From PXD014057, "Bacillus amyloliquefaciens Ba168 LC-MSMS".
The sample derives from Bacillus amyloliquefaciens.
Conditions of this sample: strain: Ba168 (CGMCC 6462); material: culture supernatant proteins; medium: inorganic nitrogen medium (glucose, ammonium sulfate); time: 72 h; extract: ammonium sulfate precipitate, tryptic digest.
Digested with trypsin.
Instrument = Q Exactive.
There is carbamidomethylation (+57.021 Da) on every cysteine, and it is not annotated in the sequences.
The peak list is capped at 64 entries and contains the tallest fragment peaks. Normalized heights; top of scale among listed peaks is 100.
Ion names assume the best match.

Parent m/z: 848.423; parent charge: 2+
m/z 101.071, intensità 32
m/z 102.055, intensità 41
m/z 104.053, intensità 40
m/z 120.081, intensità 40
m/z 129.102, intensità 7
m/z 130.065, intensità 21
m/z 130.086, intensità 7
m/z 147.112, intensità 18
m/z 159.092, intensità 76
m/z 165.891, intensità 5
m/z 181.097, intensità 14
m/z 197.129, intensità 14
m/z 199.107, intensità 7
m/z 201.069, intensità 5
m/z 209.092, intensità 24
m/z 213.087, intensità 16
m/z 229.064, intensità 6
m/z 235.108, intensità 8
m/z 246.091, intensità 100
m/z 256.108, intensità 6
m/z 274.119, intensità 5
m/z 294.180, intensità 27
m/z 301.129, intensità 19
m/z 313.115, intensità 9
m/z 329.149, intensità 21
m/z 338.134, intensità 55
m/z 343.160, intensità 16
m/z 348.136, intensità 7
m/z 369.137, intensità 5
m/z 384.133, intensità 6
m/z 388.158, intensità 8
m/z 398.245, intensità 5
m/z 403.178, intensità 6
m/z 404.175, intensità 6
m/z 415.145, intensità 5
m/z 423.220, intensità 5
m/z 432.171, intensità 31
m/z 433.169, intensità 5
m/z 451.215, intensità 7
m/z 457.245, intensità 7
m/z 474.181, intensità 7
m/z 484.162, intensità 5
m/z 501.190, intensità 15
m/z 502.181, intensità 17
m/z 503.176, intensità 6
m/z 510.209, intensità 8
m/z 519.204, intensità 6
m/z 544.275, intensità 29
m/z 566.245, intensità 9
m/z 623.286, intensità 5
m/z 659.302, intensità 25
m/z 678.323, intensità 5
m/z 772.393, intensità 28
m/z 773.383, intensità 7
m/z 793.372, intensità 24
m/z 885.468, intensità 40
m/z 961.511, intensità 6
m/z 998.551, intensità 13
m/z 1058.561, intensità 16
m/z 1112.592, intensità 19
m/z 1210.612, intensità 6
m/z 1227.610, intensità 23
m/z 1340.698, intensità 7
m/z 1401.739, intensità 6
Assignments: y(1) +K (147.11), y(2) +F (294.18), y(3) +Y (457.25), y(4) +S (544.28), y(5) +D (659.30), y(7) +LL (885.47), y(8) +L (998.55), y(9) +N (1112.59), y(10) +D (1227.61), y(11) +L (1340.70), y(1)-18 (129.10), y(1)-17 (130.09), b(2)-18 (209.09), b(3)-18 (338.13), b(4)-18 (451.22), b(5)-18 (566.25), b(7)-18 (793.37), a(1) (102.06), a(2) (199.11), int. LDN (343.16), immonium F (120.08)
Putative IDs:
1. EPELDNLLLDSYFK	highly likely
Mods: none
Elemental formula: C78H118N16O26
Explained intensity: 41%
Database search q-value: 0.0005
Residues whose order the peaks leave open: E1-E3